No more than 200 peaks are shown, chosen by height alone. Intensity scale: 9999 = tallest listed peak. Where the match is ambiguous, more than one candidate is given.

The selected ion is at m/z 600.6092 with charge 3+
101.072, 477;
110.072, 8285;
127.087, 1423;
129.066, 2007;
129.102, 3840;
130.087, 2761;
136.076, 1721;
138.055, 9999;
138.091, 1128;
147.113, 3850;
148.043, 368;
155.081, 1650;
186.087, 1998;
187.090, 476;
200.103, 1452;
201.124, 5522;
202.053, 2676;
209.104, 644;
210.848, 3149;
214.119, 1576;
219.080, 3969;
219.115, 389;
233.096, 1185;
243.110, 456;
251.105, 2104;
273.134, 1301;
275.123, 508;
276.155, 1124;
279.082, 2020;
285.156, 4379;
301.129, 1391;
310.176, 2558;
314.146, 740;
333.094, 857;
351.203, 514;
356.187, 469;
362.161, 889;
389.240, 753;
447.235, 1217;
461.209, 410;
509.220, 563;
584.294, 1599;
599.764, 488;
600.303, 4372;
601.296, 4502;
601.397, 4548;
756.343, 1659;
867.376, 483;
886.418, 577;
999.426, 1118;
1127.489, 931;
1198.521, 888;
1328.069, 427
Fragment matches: 110.072 immonium H, 129.102 y1-H2O, 130.087 y1-NH3, 136.076 immonium Y, 147.113 y1, 155.081 b2-CH4SO, 200.103 internal-AGA, 219.080 b2, 243.110 internal-GAN, 285.156 internal-VNA, 310.176 y2, 314.146 internal-AGAN, 447.235 y3, 584.294 y4, 756.343 y6, 867.376 y7-H2O, 999.426 y8, 1127.489 y10, 1198.521 y11
Top hit: AM[+15.9949]VNAVAGANEGDHHYK (confidence 99%)
Calculated mass: 1798.8057 Da
Intensity explained: 42%
Cleavages seen: 9 of 16
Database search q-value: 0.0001
Organism: Bacillus subtilis
Stretches of unproven order: A1-M2, V3-V6, G8-A9, N10-E11, G12-D13

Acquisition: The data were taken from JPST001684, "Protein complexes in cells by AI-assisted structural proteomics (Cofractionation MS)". organism=Bacillus subtilis subsp. subtilis str. 168. Sample conditions: strain: 168. The protein sample was treated with trypsin for digestion. The instrument in this experiment was Q Exactive.